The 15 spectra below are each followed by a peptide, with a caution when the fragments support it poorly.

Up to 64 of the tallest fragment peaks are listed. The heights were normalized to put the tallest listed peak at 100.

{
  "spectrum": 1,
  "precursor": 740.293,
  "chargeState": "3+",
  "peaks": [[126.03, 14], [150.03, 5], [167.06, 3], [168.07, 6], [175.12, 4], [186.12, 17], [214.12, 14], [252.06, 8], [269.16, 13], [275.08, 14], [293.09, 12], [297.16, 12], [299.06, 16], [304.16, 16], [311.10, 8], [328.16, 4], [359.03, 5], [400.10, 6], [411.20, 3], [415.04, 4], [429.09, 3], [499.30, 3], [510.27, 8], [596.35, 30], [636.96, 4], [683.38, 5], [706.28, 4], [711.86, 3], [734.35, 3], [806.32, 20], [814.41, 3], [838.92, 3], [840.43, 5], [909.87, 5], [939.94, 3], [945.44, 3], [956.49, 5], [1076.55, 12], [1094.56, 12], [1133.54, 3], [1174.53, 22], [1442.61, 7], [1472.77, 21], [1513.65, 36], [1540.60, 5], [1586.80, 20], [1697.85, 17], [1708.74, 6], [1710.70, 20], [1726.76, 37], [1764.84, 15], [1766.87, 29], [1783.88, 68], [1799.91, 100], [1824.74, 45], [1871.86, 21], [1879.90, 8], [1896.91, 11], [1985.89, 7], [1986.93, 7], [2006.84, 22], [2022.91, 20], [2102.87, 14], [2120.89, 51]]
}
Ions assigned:
  175.12 y1 +R
  304.16 y2 +E
  706.28 y11^2
  1540.60 y12 +E
  806.32 y13^2 +A
  1710.70 y14 +V
  1824.74 y15 +N
  1442.61 y12-H3PO4
  1513.65 y13-H3PO4
  1726.76 y15-H3PO4
  2006.84 y17-H3PO4
  297.16 b4-H3PO4
  411.20 b5-H3PO4
  510.27 b6-H3PO4
ID: GGS[Phospho]INVAEDDDKHKS[Phospho]SDER 0.50; GGS[Phospho]INVAEDDDKHKSS[Phospho]DER 0.40
Too few site-determining ions to place the modification firmly.
Source protein: RNA-binding protein 15B (A0A913XVY6); Protein's organism: Exaiptasia diaphana

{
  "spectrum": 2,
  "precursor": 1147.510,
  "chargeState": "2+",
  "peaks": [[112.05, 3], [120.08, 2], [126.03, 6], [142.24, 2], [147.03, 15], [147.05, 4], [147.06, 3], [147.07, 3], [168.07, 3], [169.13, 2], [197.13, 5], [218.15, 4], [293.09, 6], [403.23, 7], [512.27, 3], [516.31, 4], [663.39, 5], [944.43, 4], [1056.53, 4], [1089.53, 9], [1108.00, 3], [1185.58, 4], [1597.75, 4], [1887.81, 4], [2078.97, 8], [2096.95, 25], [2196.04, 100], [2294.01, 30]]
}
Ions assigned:
  218.15 y2 +AK
  403.23 y4 +NA
  516.31 y5 +L
  663.39 y6 +F
  1056.53 y9 +TEY
  1185.58 y10 +E
  197.13 b2 +VP
  512.27 b5 +LSD
  1597.75 y14-H3PO4
  2096.95 y19-H3PO4
  169.13 a2
  2294.01 p
  120.08 immonium F
ID: VPLSDSLS[Phospho]DDETEYFLNAAK 0.80; VPLSDS[Phospho]LSDDETEYFLNAAK 0.20
Too few site-determining ions to place the modification firmly.
Source protein: Uncharacterized protein (A0A913XFY6); Protein's organism: Exaiptasia diaphana

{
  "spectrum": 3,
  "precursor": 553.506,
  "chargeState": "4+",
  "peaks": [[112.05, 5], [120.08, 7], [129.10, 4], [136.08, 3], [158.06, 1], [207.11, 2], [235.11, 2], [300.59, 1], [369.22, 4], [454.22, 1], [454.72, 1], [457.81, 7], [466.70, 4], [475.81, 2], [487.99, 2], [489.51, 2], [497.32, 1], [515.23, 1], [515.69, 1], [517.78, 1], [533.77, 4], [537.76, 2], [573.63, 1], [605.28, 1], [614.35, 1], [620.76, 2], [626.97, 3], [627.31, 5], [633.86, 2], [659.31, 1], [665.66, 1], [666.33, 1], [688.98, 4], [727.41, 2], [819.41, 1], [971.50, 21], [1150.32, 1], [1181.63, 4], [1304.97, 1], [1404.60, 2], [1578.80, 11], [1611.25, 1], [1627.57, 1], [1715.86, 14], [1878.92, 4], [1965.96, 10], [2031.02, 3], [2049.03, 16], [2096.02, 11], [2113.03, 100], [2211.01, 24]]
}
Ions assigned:
  369.22 y3 +PPR
  497.32 y4 +K
  727.41 y6 +TE
  971.50 y8 +PM[Oxidation]
  1181.63 y10 +PI
  605.28 y15^3
  454.22 y15^4
  235.11 b2 +FS
  515.69 b8^2
  620.76 b10^2 +PI
  1578.80 y14-H3PO4
  1715.86 y15-H3PO4
  1878.92 y16-H3PO4
  1965.96 y17-H3PO4
  466.70 b8-H3PO4^2
  515.23 b9-H3PO4^2
  207.11 a2
  2211.01 p
  120.08 immonium F
  136.08 immonium Y
ID: FSYHGS[Phospho]RDPIPM[Oxidation]TEKPPR 0.98
Intensity explained: 39%; Source protein: G-protein coupled receptors family 1 profile domain-containing protein (A0A913X7H3); Protein's organism: Exaiptasia diaphana

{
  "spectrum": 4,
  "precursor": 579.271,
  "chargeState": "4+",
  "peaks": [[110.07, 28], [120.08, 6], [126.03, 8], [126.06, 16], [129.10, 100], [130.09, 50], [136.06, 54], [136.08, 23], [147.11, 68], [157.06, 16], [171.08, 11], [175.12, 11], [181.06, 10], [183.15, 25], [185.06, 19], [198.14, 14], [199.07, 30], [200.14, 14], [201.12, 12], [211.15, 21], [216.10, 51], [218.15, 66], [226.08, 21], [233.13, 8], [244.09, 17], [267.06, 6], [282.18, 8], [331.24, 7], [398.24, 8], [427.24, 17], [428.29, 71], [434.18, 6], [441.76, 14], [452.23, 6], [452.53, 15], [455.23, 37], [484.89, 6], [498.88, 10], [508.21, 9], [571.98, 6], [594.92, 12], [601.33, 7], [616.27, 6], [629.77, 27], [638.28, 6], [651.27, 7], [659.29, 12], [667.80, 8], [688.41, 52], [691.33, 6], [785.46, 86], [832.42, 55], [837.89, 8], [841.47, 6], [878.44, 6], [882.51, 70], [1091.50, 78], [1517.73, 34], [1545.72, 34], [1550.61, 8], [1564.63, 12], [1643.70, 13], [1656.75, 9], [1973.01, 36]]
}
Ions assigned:
  147.11 y1 +K
  218.15 y2 +A
  331.24 y3 +L
  428.29 y4 +P
  688.41 y6 +PY
  785.46 y7 +P
  882.51 y8 +P
  441.76 y8^2
  244.09 b2 +NE
  129.10 y1-H2O
  130.09 y1-NH3
  200.14 y2-H2O
  201.12 y2-NH3
  1973.01 y18-H3PO4
  226.08 b2-H2O
  667.80 b12-H3PO4^2
  216.10 a2
  183.15 internal-PL-CO
  211.15 internal-PL
  282.18 internal-PLA
  455.23 internal-PPPY
  110.07 immonium H
  136.08 immonium Y
ID: NEGSDSRHPERS[Phospho]PPPYPLAK 0.40; NEGS[Phospho]DSRHPERSPPPYPLAK 0.30; NEGSDS[Phospho]RHPERSPPPYPLAK 0.20
Too few site-determining ions to place the modification firmly.
Source protein: Uncharacterized protein (A0A913YBI3); Protein's organism: Exaiptasia diaphana

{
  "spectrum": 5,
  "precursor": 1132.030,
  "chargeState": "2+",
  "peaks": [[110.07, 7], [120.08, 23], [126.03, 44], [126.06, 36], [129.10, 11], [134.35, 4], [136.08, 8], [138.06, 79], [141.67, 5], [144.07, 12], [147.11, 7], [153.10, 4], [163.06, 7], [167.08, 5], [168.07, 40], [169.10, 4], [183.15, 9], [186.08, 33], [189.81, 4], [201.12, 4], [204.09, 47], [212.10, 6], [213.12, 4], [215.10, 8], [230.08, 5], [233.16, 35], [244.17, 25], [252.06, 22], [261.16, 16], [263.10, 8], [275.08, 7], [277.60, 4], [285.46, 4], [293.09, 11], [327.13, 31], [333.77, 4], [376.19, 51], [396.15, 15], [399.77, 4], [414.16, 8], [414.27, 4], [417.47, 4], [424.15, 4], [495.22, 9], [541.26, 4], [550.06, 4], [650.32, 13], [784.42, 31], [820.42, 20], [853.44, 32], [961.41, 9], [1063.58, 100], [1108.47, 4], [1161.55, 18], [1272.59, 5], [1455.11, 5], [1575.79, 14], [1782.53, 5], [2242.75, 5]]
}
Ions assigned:
  147.11 y1 +K
  244.17 y2 +P
  414.27 y4 +GL
  784.42 y8
  1161.55 y11 +PLS[Phospho]
  261.16 b2 +LF
  376.19 b3 +D
  129.10 y1-H2O
  853.44 y9-H3PO4
  1063.58 y11-H3PO4
  1575.79 y16-H3PO4
  233.16 a2
  230.08 internal-GDG
  327.13 internal-DPN
  414.16 internal-PNDS
  541.26 internal-PTGDGL
  120.08 immonium F
ID: LFDVDPNDSVPLS[Phospho]PTGDGLPK 0.90
Intensity explained: 44%; Source protein: Uncharacterized protein (A0A913X7T8); Protein's organism: Exaiptasia diaphana

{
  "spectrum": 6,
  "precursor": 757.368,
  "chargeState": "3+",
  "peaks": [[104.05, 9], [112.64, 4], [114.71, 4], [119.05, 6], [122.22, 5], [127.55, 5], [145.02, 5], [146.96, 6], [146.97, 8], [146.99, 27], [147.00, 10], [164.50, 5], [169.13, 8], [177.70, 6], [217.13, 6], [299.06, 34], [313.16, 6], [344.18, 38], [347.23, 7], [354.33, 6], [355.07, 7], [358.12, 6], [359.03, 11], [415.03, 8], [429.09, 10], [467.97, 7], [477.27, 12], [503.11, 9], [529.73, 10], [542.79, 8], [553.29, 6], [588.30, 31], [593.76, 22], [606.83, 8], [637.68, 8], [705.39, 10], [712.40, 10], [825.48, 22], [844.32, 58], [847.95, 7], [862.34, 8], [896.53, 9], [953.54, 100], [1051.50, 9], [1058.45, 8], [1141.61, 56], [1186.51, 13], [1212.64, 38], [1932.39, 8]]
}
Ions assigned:
  347.23 y3 +SIK
  712.40 y6 +DLH
  825.48 y7 +I
  896.53 y8 +A
  953.54 y9 +G
  477.27 y9^2
  542.79 y10^2 +M
  1141.61 y11 +G
  1212.64 y12 +A
  606.83 y12^2
  1051.50 y21^2
  862.34 b9
  1058.45 b11 +PV
  1186.51 b13 +AG
  844.32 b9-H2O
  104.05 immonium M
ID: APGPSS[Phospho]PTSPVAGMGAIDLHSIK 0.50; APGPSSPTS[Phospho]PVAGMGAIDLHSIK 0.20; APGPS[Phospho]SPTSPVAGMGAIDLHSIK 0.15; none of these 0.15
Too few site-determining ions to place the modification firmly.
Source protein: SH3 domain-containing protein (A0A913XVW7); Protein's organism: Exaiptasia diaphana

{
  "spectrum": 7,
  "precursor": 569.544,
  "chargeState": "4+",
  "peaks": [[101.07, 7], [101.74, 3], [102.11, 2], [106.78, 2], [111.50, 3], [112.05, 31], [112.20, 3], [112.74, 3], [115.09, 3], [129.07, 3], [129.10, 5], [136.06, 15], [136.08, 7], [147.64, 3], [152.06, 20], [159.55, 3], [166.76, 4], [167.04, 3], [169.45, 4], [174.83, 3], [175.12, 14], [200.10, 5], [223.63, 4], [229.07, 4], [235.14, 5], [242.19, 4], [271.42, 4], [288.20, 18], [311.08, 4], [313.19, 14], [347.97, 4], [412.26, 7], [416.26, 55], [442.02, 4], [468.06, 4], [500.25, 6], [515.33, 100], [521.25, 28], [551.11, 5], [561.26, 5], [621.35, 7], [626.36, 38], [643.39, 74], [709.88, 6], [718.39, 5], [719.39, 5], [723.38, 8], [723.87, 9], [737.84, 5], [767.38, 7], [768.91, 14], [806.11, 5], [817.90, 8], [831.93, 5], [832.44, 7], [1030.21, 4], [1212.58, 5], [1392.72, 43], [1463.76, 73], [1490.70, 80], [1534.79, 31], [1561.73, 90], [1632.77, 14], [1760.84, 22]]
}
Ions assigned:
  175.12 y1 +R
  288.20 y2 +L
  416.26 y3 +Q
  515.33 y4 +V
  643.39 y5 +Q
  242.19 b2 +KI
  1490.70 b13
  1561.73 b14 +A
  521.25 b14^3
  1632.77 b15 +A
  1760.84 b16 +Q
  626.36 y5-NH3
  412.26 b4-H3PO4
  1392.72 b13-H3PO4
  1463.76 b14-H3PO4
  1534.79 b15-H3PO4
  831.93 b16-H3PO4^2
  200.10 internal-AQ
  101.07 immonium Q
  832.44 b16-H3PO4^2 isotope
ID: KIST[Phospho]PSNNTRPVDAAQVQLR 0.45; KIS[Phospho]TPSNNTRPVDAAQVQLR 0.25; KISTPS[Phospho]NNTRPVDAAQVQLR 0.15; none of these 0.15
Too few site-determining ions to place the modification firmly.
Source protein: G-protein-signaling modulator 2 (A0A913WQV0); Protein's organism: Exaiptasia diaphana

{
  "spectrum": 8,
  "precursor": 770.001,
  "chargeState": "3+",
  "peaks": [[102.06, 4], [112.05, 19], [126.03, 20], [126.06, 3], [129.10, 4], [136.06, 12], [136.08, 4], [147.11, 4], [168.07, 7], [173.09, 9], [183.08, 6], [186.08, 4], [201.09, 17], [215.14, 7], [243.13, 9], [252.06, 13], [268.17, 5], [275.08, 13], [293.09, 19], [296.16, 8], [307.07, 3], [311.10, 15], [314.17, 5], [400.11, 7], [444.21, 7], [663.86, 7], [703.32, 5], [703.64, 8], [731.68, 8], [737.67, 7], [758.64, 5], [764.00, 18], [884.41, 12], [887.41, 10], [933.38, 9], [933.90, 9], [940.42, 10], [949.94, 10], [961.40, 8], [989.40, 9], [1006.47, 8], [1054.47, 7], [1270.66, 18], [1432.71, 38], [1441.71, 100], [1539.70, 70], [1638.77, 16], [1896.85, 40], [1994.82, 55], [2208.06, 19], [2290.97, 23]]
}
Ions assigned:
  147.11 y1 +K
  961.40 y8
  933.38 y15^2
  1994.82 y16 +E
  1054.47 y17^2 +I
  201.09 b2 +EA
  314.17 b3 +I
  129.10 y1-H2O
  1638.77 y14-H3PO4
  884.41 y15-H3PO4^2
  1896.85 y16-H3PO4
  989.40 y16-NH3^2
  183.08 b2-H2O
  296.16 b3-H2O
  102.06 a1
  173.09 a2
  764.00 p-H2O^3
ID: EAIEEFNKEQESESSS[Phospho]EKK 0.25; EAIEEFNKEQESES[Phospho]SSEKK 0.25; EAIEEFNKEQESESS[Phospho]SEKK 0.20; EAIEEFNKEQES[Phospho]ESSSEKK 0.15
Too few site-determining ions to place the modification firmly.
Source protein: Nucleolar protein 56 (A0A913Y311); Protein's organism: Exaiptasia diaphana

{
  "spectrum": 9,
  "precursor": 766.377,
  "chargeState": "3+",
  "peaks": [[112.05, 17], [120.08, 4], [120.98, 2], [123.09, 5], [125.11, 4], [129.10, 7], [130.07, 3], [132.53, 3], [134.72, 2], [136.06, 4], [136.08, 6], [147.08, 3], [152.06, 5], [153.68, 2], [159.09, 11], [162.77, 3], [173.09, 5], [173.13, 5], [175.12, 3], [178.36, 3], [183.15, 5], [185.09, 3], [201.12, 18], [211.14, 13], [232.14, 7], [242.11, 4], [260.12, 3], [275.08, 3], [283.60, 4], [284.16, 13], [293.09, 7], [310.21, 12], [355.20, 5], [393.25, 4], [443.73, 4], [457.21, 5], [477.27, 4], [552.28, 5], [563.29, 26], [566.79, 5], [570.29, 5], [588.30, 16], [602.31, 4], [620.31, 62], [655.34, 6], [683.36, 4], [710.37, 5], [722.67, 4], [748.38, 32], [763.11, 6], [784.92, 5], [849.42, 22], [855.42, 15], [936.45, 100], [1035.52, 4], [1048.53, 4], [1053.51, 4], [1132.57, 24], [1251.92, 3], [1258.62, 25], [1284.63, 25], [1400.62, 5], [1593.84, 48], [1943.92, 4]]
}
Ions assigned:
  175.12 y1 +R
  232.14 y2 +G
  563.29 y5 +PSF
  620.31 y6 +G
  748.38 y7 +Q
  849.42 y8 +T
  936.45 y9 +S
  1035.52 y10 +V
  1132.57 y11 +P
  566.79 y11^2
  1400.62 y13 +TS[Phospho]
  855.42 y16^2 +PIV
  201.12 b2 +IS
  588.30 b6
  602.31 y6-H2O
  284.16 b3-H2O
  355.20 b4-H2O
  570.29 b6-H2O
  173.13 a2
  173.09 internal-TA
  183.15 internal-PI-CO
  185.09 internal-PS
  211.14 internal-PI
  242.11 internal-GPS
  260.12 internal-STA
  310.21 internal-PIV
  120.08 immonium F
ID: ISTASQPIVTS[Phospho]PVSTQGPSFGR 0.80; ISTASQPIVT[Phospho]SPVSTQGPSFGR 0.20
Too few site-determining ions to place the modification firmly.
Source protein: HSF-type DNA-binding domain-containing protein (A0A913XZ10); Protein's organism: Exaiptasia diaphana

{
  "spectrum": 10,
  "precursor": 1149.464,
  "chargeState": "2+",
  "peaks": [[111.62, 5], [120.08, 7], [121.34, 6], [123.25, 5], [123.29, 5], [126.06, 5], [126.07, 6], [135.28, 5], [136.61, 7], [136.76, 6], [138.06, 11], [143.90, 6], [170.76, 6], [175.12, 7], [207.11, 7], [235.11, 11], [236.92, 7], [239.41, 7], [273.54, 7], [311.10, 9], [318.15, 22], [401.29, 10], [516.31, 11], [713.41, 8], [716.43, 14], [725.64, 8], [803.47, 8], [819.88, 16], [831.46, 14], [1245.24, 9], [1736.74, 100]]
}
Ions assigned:
  175.12 y1 +R
  401.29 y3 +IL
  516.31 y4 +D
  716.43 y6 +SL
  831.46 y7 +D
  235.11 b2 +SF
  1736.74 y15-H3PO4
  318.15 b3-H2O
  207.11 a2
  120.08 immonium F
ID: SFTQPDS[Phospho]DNES[Phospho]VDSLDILR 0.85; none of these 0.15
Intensity explained: 57%

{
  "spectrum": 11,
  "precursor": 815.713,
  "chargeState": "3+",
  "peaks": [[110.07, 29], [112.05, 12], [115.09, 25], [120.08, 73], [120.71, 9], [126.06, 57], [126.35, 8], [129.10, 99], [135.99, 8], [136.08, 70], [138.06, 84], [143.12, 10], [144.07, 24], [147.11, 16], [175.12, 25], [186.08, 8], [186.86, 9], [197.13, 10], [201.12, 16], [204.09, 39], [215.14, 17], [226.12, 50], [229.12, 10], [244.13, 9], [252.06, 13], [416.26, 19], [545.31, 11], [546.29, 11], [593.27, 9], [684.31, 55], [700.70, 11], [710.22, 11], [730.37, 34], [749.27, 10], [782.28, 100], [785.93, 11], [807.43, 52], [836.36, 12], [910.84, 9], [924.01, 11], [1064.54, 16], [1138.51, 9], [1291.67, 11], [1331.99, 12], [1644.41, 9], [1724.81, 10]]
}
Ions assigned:
  175.12 y1 +R
  416.26 y3 +LQ
  545.31 y4 +E
  807.43 y6 +YV
  1064.54 y8 +EQ
  1291.67 y10 +NL
  782.28 b7
  684.31 b7-H3PO4
  120.08 immonium F
  136.08 immonium Y
ID: RSS[Phospho]NAADPQFNLEQYVELQR 0.45; RS[Phospho]SNAADPQFNLEQYVELQR 0.45
Too few site-determining ions to place the modification firmly.
Source protein: small monomeric GTPase (A0A913Y0H1); Protein's organism: Exaiptasia diaphana

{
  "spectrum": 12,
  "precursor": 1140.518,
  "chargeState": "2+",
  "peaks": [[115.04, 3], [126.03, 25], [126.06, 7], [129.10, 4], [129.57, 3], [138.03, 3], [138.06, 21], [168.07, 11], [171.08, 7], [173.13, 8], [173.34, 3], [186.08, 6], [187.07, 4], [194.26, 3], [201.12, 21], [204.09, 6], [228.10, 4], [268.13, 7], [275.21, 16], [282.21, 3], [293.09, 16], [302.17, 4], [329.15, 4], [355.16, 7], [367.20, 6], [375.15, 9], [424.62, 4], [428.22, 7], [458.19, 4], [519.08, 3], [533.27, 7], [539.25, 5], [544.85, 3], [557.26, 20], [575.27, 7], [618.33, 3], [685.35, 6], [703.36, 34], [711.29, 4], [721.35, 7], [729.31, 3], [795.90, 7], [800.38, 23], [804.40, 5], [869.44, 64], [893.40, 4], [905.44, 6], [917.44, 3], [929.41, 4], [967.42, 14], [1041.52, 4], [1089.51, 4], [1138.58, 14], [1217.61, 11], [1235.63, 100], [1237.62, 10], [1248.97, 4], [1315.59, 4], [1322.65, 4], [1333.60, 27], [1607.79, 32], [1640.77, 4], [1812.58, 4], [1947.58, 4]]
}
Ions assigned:
  275.21 y2 +KK
  703.36 y6
  967.42 y8 +PS[Phospho]
  1333.60 y12
  201.12 b2 +TV
  302.17 b3 +T
  575.27 b6 +SGE
  129.10 y1-H2O
  685.35 y6-H2O
  869.44 y8-H3PO4
  1041.52 y10-H3PO4
  1138.58 y11-H3PO4
  1235.63 y12-H3PO4
  1315.59 y12-H2O
  618.33 y12-H3PO4^2
  1322.65 y13-H3PO4
  1607.79 y16-H3PO4
  804.40 y16-H3PO4^2
  428.22 b5-H2O
  557.26 b6-H2O
  929.41 b10-H2O
  173.13 a2
  187.07 internal-GE
  367.20 internal-PPTA
  375.15 internal-TSGE
ID: TVTSGEPSTSPPTAPS[Phospho]PTDDKK 0.90
Intensity explained: 61%; Source protein: Cilia- and flagella-associated protein 36 (A0A913Y5K5); Protein's organism: Exaiptasia diaphana

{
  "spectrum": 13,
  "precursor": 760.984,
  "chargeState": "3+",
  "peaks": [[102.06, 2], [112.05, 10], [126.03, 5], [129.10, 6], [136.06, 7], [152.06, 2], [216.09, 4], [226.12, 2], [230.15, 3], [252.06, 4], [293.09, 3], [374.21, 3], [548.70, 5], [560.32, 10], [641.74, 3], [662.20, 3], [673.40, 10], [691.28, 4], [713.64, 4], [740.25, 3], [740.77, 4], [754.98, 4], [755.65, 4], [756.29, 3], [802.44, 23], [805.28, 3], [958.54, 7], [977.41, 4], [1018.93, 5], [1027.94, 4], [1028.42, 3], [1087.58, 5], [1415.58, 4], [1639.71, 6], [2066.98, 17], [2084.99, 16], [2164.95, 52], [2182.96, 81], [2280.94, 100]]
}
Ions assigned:
  374.21 y3 +AQR
  560.32 y5 +SV
  673.40 y6 +L
  802.44 y7 +E
  958.54 y9 +GV
  1087.58 y10 +E
  230.15 b2 +KT
  740.25 b12^2
  977.41 y17-H3PO4^2
  1027.94 y18-H3PO4^2
  548.70 b9-H3PO4^2
  641.74 b11-H3PO4^2
  691.28 b12-H3PO4^2
  754.98 p-H2O^3
  2280.94 p
  102.06 immonium E
ID: KTS[Phospho]EDRDS[Phospho]DEGVELSVAQR 0.98
Intensity explained: 44%

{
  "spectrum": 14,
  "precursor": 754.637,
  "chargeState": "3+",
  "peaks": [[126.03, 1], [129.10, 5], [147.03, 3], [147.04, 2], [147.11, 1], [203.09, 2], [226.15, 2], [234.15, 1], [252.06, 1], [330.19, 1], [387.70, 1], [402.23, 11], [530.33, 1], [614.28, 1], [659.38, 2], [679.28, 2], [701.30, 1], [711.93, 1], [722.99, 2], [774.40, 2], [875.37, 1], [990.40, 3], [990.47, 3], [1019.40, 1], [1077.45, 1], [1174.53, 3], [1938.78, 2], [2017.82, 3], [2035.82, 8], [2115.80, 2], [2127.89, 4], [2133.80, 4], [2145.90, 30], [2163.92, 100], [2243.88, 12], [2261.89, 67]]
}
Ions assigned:
  147.11 y1 +K
  234.15 y2 +S
  402.23 y4 +PA
  530.33 y5 +K
  659.38 y6 +E
  330.19 y6^2
  774.40 y7 +D
  387.70 y7^2
  990.47 y9 +SE
  2133.80 y20
  226.15 b2 +KP
  614.28 b6
  701.30 b7 +S
  875.37 b9 +SS
  990.40 b10 +D
  2115.80 b20
  129.10 y1-H2O
  1174.53 y11-H3PO4
  1938.78 y19-H3PO4
  2035.82 y20-H3PO4
  2017.82 b20-H3PO4
  2261.89 p
ID: KPADSDSSSDS[Phospho]DSEDEKPASK 0.85; KPADSDSSSDSDS[Phospho]EDEKPASK 0.10
Too few site-determining ions to place the modification firmly.
Intensity explained: 44%; Source protein: Uncharacterized protein (A0A913XUB1); Protein's organism: Exaiptasia diaphana

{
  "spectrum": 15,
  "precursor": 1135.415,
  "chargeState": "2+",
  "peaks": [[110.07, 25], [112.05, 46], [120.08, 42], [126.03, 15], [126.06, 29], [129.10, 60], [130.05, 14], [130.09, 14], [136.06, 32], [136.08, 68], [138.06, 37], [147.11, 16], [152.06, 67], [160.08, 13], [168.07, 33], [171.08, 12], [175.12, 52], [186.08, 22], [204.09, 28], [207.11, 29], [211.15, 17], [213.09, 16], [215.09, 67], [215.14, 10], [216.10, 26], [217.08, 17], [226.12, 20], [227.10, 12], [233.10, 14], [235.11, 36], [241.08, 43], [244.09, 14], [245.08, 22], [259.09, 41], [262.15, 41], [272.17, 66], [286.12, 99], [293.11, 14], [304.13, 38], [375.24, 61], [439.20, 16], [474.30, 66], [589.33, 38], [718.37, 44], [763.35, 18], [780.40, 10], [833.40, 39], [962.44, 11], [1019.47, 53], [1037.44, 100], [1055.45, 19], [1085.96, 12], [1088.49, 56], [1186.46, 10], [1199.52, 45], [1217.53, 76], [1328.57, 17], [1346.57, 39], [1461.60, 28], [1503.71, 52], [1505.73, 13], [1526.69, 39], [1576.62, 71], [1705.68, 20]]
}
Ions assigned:
  175.12 y1 +R
  262.15 y2 +S
  375.24 y3 +L
  474.30 y4 +V
  589.33 y5 +D
  718.37 y6 +E
  833.40 y7 +D
  962.44 y8 +E
  1019.47 y9 +G
  1186.46 y10 +S[Phospho]
  233.10 b2 +MT
  304.13 b3 +A
  1088.49 y10-H3PO4
  1217.53 y11-H3PO4
  1346.57 y12-H3PO4
  1461.60 y13-H3PO4
  1576.62 y14-H3PO4
  1705.68 y15-H3PO4
  215.09 b2-H2O
  286.12 b3-H2O
  207.11 internal-AY-CO
  217.08 internal-ED-CO
  235.11 internal-AY
  241.08 internal-EE-H2O
  245.08 internal-ED
  259.09 internal-EE
  293.11 internal-YE
  136.08 immonium Y
ID: MTAYEDDEES[Phospho]GEDEDVLSR 0.99
Intensity explained: 54%; Source protein: ODAD1 central coiled coil region domain-containing protein (A0A913Y2W1); Protein's organism: Exaiptasia diaphana

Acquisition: Organism(s): Exaiptasia diaphana. Urea lysis, FASP trypsin/Lys-C digestion, high pH reversed-phase fractionation, TiO2 phosphopeptide enrichment, nanoLC on C18 with Q Exactive HF (DDA) or Orbitrap Fusion Lumos (DIA). Digestion enzyme: trypsin. Charge deconvolution was applied to those fragments whose charge was readable.